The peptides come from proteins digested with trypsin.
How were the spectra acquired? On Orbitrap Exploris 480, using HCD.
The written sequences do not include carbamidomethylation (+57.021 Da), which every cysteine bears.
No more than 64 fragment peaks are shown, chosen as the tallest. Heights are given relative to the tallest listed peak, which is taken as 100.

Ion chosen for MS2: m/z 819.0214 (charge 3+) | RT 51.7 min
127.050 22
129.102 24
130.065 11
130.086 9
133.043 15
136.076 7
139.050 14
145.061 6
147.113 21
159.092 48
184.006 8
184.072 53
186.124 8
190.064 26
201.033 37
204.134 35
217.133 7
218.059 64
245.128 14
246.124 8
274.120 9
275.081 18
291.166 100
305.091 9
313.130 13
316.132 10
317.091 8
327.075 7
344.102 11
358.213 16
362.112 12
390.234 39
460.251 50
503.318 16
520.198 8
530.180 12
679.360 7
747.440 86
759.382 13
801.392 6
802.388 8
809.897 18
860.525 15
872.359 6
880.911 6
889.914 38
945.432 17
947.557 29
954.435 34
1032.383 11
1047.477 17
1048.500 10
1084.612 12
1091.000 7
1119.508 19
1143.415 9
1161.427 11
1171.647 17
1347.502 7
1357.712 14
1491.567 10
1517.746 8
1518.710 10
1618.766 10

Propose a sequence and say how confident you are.
GCGSWECTCGESHSLPFLVSGK, probability 0.99

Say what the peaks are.
127.050 [int(GS-H2O)]; 129.102 [y1-H2O]; 130.086 [y1-NH3]; 133.043 [imm(C(cam))]; 145.061 [int(GS)]; 147.113 [y1]; 159.092 [imm(W)]; 186.124 [y2-H2O]; 190.064 [a2]; 204.134 [y2]; 217.133 [int(PF-CO)]; 218.059 [b2]; 245.128 [int(PF)]; 246.124 [int(SW-CO)]; 274.120 [int(SW)]; 275.081 [b3]; 291.166 [y3]; 305.091 [int(CGS)]; 316.132 [int(WE)]; 344.102 [b4-H2O]; 358.213 [int(LPF)]; 362.112 [b4]; 390.234 [y4]; 503.318 [y5]; 530.180 [b5-H2O]; 679.360 [y13++]; 747.440 [y7]; 801.392 [y15-NH3++]; 809.897 [y15++]; 860.525 [y8]; 880.911 [y16-H2O++]; 889.914 [y16++]; 945.432 [y17-H2O++]; 947.557 [y9]; 954.435 [y17++]; 1047.477 [y18++]; 1084.612 [y10]; 1091.000 [y19++]; 1119.508 [y20++]; 1171.647 [y11]; 1357.712 [y13]; 1517.746 [y14]